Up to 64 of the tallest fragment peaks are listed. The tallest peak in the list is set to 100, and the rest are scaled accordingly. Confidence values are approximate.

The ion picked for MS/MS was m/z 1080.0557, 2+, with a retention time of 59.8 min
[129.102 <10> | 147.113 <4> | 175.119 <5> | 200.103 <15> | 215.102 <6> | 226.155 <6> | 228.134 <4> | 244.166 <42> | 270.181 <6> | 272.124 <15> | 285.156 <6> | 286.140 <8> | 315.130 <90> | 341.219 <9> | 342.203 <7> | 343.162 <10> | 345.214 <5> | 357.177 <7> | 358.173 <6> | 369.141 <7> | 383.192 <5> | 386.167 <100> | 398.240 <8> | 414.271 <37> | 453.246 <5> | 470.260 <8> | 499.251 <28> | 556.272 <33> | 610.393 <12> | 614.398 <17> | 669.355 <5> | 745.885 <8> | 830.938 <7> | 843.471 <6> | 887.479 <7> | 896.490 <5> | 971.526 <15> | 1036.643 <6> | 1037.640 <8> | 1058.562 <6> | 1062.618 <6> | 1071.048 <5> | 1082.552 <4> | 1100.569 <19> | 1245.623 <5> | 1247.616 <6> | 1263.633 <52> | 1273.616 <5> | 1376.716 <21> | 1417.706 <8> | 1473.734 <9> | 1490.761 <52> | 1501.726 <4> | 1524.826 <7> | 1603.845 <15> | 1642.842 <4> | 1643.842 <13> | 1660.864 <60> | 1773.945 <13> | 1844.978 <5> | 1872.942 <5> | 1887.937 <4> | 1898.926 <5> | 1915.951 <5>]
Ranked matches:
1. (+43.01)-GVDALGLNIYEQNDRLTPK (0.99)
Chemical formula: C93H151N27O32 | Calculated monoisotopic mass: 2158.1018 Da | Error: -2.3 ppm | Matched intensity: 80% | Species: Homo sapiens | Precursor neutral mass: 2158.097 Da
Explained peaks: 147.113 = y1; 244.166 = y2; 345.214 = y3; 614.398 = y5; 843.471 = y7; 971.526 = y8; 1100.569 = y9; 1263.633 = y10; 1376.716 = y11; 1490.761 = y12; 745.885 = y12++; 1603.845 = y13; 1660.864 = y14; 830.938 = y14++; 1773.945 = y15; 887.479 = y15++; 1844.978 = y16; 200.103 = b2; 315.130 = b3; 386.167 = b4; 499.251 = b5; 556.272 = b6; 669.355 = b7; 896.490 = b9; 1915.951 = b17; 129.102 = y1-H2O; 226.155 = y2-H2O; 1082.552 = y9-H2O; 1245.623 = y10-H2O; 1473.734 = y12-NH3; 1642.842 = y14-H2O; 1643.842 = y14-NH3; 1898.926 = b17-NH3; 358.173 = a4; 1071.048 = p-H2O++; 215.102 = internal-VD; 228.134 = internal-LN; 285.156 = internal-GLN; 286.140 = internal-VDA; 341.219 = internal-LNI; 357.177 = internal-DALG; 398.240 = internal-LGLN

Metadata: Derived from Homo sapiens. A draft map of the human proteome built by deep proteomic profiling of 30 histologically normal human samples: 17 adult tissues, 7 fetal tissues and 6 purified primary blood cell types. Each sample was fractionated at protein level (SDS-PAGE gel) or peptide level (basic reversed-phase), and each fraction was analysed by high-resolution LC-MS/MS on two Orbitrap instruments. These are HCD spectra.